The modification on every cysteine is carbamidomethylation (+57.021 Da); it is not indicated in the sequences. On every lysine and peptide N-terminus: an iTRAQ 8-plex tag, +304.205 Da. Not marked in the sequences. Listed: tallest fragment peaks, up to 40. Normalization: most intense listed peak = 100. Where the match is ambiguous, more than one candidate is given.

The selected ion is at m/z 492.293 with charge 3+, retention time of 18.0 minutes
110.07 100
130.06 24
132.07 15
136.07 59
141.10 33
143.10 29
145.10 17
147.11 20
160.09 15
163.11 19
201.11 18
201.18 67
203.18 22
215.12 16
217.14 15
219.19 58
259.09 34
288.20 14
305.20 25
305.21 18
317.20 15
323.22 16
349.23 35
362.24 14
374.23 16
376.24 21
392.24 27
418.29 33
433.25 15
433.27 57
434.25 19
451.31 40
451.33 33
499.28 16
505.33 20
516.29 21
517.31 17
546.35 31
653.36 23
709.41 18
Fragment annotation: y2 (288.20), y4 (516.29), y5 (653.36), b1 (433.27), b2 (546.35), b3 (709.41), y4-NH3 (499.28), imm. H (110.07), imm. Y (136.07), cleaved tag (305.21)
Peptide call: QIYLHPMIR
Match confidence: very high
Monoisotopic mass: 1473.8433 Da
Measured neutral mass: 1473.857 Da

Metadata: The biological material was derived from Arachis hypogaea. The sample: run type: fraction series; material: shell; extract: high-pH reversed-phase peptide fraction; itraq channels: mixed treatment conditions. The protease used was trypsin. Instrument of acquisition: TripleTOF 5600.